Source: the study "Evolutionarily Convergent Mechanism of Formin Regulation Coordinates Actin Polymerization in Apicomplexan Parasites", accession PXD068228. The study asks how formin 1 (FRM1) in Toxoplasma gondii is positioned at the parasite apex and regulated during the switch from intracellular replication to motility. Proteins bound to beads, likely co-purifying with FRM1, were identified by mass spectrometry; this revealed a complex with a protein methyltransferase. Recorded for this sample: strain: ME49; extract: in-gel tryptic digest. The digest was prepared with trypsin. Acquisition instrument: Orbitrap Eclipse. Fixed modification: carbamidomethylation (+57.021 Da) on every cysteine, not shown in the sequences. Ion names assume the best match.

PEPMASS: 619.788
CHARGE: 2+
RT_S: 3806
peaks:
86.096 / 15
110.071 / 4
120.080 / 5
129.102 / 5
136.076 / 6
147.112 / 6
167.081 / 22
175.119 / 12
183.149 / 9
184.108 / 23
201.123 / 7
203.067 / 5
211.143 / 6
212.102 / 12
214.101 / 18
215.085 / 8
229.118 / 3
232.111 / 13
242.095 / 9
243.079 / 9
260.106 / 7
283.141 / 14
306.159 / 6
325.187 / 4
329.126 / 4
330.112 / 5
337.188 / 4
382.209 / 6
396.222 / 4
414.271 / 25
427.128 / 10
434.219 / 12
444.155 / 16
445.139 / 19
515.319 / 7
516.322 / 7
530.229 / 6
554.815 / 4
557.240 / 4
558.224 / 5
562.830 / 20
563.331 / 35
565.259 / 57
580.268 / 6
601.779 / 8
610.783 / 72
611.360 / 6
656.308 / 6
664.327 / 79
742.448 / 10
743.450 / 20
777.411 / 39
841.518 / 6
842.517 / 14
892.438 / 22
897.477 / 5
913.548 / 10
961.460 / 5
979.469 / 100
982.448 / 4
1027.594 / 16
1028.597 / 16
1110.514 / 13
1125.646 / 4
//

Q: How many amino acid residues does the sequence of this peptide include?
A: It has 10 residues.

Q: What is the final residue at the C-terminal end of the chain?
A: The residue is arginine (R).

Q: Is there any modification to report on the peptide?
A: The answer is no.

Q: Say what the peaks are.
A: 175.119 [y1 +R], 306.159 [y2 +M], 434.219 [y3 +Q], 565.259 [y4 +M], 664.327 [y5 +V], 777.411 [y6 +I], 892.438 [y7 +D], 979.469 [y8 +S], 1110.514 [y9 +M], 260.106 [b2 +QM], 961.460 [y8-H2O], 242.095 [b2-H2O], 243.079 [b2-NH3], 329.126 [b3-H2O], 330.112 [b3-NH3], 444.155 [b4-H2O], 445.139 [b4-NH3], 557.240 [b5-H2O], 558.224 [b5-NH3], 656.308 [b6-H2O], 232.111 [a2], 610.783 [p-H2O++], 201.123 [internal DI-CO], 203.067 [internal SD], 229.118 [internal DI], 86.096 [immonium L/I]

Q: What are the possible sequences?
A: QMSDIVMQMR [0.99]

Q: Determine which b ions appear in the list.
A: b2.